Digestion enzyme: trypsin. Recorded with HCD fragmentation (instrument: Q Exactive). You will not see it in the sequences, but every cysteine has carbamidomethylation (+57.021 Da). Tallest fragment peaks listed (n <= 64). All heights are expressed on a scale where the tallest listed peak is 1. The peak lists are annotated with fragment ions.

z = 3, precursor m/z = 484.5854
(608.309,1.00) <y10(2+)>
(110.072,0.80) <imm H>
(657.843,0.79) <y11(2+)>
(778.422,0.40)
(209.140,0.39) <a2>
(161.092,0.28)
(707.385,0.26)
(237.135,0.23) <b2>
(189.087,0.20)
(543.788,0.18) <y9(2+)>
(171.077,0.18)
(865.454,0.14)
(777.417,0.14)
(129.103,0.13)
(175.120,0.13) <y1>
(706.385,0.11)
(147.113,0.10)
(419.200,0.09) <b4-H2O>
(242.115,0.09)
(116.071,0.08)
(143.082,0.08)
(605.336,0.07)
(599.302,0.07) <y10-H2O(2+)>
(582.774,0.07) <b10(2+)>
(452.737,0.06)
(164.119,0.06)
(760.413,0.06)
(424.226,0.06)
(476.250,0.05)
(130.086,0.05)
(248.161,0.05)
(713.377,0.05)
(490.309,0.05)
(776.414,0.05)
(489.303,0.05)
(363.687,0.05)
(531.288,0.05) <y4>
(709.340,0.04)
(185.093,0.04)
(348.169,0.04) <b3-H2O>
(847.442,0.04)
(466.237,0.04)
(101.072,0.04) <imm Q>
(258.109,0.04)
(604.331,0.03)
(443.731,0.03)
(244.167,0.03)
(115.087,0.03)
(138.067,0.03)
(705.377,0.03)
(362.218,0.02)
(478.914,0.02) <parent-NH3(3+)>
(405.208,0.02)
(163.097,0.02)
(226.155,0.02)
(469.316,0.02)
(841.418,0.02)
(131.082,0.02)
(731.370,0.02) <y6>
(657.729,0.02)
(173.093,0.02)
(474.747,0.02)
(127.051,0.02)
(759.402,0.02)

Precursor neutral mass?
Subtract 1.00728 from the m/z and multiply the result by 3: 1450.734 Da.

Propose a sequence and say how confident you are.
HVEAQRAEENIR
Assignment confidence: 99%

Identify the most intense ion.
m/z 608.309 corresponds to y10(2+), i.e. the last 10 residues (EAQRAEENIR), charge 2+.